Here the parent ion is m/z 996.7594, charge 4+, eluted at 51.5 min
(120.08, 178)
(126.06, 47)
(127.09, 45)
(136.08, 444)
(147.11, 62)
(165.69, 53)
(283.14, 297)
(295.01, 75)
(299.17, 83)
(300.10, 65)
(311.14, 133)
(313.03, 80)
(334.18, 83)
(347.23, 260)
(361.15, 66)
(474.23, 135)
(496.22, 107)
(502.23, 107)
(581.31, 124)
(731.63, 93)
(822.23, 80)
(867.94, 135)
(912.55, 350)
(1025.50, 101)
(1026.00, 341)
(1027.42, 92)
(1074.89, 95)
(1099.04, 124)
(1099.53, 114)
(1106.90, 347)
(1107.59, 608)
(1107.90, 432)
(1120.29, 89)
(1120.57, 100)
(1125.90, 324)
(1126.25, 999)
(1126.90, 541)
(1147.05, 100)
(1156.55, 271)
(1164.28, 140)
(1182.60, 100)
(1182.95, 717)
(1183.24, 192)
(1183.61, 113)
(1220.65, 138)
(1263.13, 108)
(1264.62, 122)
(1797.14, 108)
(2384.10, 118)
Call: YFQGLGPPPKFQVTLNFWEESHGSSHTPQNLITVK (0.90)
Mods: none; Chemical formula: C185H271N47O52; Explained intensity: 35%; Cleavages seen: 12 of 34; Species: Homo sapiens; Neutral mass: 3983.008 Da; Residues the ladder does not order: Y1-F2, P7-V13, T14-N16, W18-E19, E20-T27, P28-I32, T33-V34
Annotation: 120.08 (imm. F) | 136.08 (imm. Y) | 147.11 (y_1) | 283.14 (a_2) | 299.17 (int QGL) | 311.14 (b_2) | 347.23 (y_3) | 496.22 (b_4) | 867.94 (y_16^2) | 912.55 (y_8) | 1025.50 (y_18^2) | 1099.04 (y_19^2) | 1106.90 (y_29^3) | 1125.90 (y_30^3) | 1147.05 (y_20-18^2) | 1182.60 (y_32^3) | 1220.65 (y_11-17) | 1263.13 (y_22^2)

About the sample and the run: Derived from Homo sapiens. The proteins were cleaved with trypsin. Ions fragmented via HCD.